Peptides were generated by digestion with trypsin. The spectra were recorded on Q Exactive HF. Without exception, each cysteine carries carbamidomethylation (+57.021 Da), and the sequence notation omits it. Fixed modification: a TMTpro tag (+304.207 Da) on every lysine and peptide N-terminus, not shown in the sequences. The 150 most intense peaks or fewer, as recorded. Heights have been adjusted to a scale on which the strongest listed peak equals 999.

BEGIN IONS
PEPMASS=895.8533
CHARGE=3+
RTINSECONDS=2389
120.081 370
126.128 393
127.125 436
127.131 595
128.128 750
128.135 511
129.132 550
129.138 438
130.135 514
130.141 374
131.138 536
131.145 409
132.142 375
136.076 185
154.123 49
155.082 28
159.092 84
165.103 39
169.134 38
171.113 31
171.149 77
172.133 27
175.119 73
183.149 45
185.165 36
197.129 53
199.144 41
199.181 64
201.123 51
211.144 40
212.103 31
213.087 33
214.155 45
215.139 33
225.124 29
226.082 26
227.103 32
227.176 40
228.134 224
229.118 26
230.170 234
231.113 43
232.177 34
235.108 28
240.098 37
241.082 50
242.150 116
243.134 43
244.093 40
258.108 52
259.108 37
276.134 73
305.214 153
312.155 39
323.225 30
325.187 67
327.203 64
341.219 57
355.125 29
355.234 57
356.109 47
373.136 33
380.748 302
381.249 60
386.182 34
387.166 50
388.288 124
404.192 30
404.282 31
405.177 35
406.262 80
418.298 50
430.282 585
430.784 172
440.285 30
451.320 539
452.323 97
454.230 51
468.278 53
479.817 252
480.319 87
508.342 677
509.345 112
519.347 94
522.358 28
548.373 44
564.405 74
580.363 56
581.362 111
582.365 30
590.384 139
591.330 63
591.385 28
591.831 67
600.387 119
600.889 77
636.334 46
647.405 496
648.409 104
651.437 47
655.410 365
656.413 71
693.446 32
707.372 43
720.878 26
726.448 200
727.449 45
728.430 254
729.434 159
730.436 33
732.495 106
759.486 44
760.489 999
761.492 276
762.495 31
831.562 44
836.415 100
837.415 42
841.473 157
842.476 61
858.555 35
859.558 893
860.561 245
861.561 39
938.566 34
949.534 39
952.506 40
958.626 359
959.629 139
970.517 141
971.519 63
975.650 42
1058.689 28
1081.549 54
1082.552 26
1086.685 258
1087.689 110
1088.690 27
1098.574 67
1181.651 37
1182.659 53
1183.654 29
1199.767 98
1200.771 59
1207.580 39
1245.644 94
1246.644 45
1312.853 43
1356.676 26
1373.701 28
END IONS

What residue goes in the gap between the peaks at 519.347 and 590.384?
The spacing comes out at 71.037. That corresponds to alanine (A), residue mass 71.037.

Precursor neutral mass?
By the relation M = (m/z − 1.00728) × 3, M is 2684.538 Da.

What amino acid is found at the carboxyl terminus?
K (lysine).

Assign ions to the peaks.
y(1) +K	451.320
y(2) +G	508.342
y(3) +F	655.410
y(4) +A	726.448
y(5) +D	841.473
y(6) +E	970.517
y(7) +Q	1098.574
y(8) +F	1245.644
y(9) +Q	1373.701
b(1) +T	406.262
b(2) +L	519.347
b(3) +A	590.384
b(4) +G	647.405
b(5) +L	760.489
b(6) +V	859.558
b(7) +V	958.626
b(8) +Q	1086.685
b(9) +L	1199.767
b(10) +L	1312.853
y(6)-H2O	952.506
y(7)-NH3	1081.549
y(9)-NH3	1356.676
a(5)	732.495
a(6)	831.562
a(8)	1058.689
GL internal	171.113
VV-CO internal	171.149
VV internal	199.144
LL-CO internal	199.181
QL-CO internal	214.155
LL internal	227.176
VQ internal	228.134
QE-H2O internal	240.098
QL internal	242.150
QE internal	258.108
QF internal	276.134
VVQ internal	327.203
VQL internal	341.219
QED-H2O internal	355.125
QLL internal	355.234
QED internal	373.136
FQE-H2O internal	387.166
QFQ internal	404.192
FQE internal	405.177
LVVQ internal	440.285
imm F	120.081
whole tag	305.214
reporter	126.128
reporter	127.125
reporter	127.131
reporter	128.128
reporter	128.135
reporter	129.132
reporter	129.138
reporter	130.135
reporter	130.141
reporter	131.138
reporter	131.145
reporter	132.142
y(1)+i	452.323
y(2)+i	509.345
b(3)+i	591.385
b(4)+i	648.409
y(3)+i	656.413
y(4)+i	727.449
b(5)+i	761.492
b(5)+2i	762.495
y(5)+i	842.476
b(6)+i	860.561
b(6)+2i	861.561
b(7)+i	959.629
y(6)+i	971.519
y(7)-NH3+i	1082.552
b(8)+i	1087.689
b(8)+2i	1088.690
b(9)+i	1200.771
y(8)+i	1246.644

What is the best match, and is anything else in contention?
TLAGLVVQLLQFQEDAFGK, almost certain, 99%

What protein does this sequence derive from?
SWI/SNF complex subunit SMARCC1 (Smarcc1, P97496), residues 75 to 93.